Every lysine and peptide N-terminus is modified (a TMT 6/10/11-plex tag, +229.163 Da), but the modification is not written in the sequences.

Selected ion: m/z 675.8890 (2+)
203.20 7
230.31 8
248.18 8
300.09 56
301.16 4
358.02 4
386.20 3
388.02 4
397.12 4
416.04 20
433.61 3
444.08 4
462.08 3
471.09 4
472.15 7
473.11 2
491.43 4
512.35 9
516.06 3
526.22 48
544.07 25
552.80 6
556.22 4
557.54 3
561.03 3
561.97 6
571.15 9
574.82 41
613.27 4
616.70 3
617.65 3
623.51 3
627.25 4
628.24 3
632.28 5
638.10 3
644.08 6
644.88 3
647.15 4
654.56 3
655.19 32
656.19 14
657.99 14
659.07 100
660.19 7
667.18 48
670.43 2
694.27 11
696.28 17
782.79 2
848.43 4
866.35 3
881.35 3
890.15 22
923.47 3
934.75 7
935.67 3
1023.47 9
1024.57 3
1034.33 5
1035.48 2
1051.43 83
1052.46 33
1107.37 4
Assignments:
  203.20 y2 +PS
  300.09 y3 +P
  696.28 y7
  386.20 b1 +R
  556.22 b3 +VA
  655.19 b4 +V
  923.47 b7 +PNG
  1051.43 b8 +Q
  526.22 b8++
  574.82 b9++ +P
  1023.47 a8
  667.18 p-H2O++
  656.19 b4 M+1
  1052.46 b8 M+1
Assignment: RVAVPNGQPPS (0.99)
Modifications: only the fixed ones
Chemical formula: C56[13C]4H100N17[15N]O17
Precursor error: +1.2 ppm
Share of listed intensity explained: 51%
Backbone bonds with an ion: 6 of 10
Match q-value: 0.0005
Observed mass: 1349.763 Da
Specificity: one end was not made by the enzyme

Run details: Species: Homo sapiens. Cell lysis, anti-V5 immunoprecipitation on Protein G beads, on-bead trypsin/LysC digestion, TMT11-plex labelling, high-pH reversed-phase fractionation into 4 fractions; EASY-nLC 1200 with Orbitrap Fusion Lumos, MS3 SPS. Conditions of this sample: strain: WM3918; material: melanoma cells; genotype: CRKL overexpression; extract: anti-V5 immunoprecipitation; multiplexed groups: V5-tagged CRKL bait (6 replicates) and untagged CRKL control (5 replicates). The proteins had been digested by trypsin. Acquisition details: instrument Orbitrap Fusion Lumos, fragmentation CID. The fragment scans are low resolution (about ±0.5 m/z).